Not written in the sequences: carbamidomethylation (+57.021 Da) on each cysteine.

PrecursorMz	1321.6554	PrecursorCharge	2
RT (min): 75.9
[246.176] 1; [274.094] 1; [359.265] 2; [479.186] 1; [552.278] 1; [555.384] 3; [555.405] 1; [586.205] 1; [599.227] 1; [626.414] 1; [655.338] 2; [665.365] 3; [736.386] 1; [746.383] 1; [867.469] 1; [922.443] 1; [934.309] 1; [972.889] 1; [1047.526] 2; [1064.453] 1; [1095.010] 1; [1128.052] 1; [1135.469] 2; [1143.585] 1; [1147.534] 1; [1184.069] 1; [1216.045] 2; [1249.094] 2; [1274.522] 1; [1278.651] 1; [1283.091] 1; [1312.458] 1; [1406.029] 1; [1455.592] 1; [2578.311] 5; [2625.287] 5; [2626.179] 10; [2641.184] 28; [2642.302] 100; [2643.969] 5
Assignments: parent at 2642.302, b5 at 665.365, y5 at 555.384, y3 at 359.265, y2 at 246.176, y11 at 1278.651, b4 at 552.278, y6 at 626.414
Putative peptide: LFQYITGANEGGIQM[Oxidation]EM[Oxidation]TAPVLVK (very likely)
PTMs: oxidation on M15 and oxidation on M17; Elemental formula: C117H188N28O37S2; Calculated mass: 2641.3132 Da; Bond coverage: 7 of 23; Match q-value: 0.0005; Precursor neutral mass: 2641.296 Da; Stretches of unproven order: L1-Y4, T6-I13, Q14-T18, P20-V21, V23-K24

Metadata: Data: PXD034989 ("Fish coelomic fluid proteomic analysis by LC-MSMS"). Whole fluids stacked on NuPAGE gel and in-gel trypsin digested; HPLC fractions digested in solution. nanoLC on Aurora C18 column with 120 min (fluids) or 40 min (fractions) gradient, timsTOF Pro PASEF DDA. Cleavage enzyme: trypsin. Which instrument? timsTOF Pro.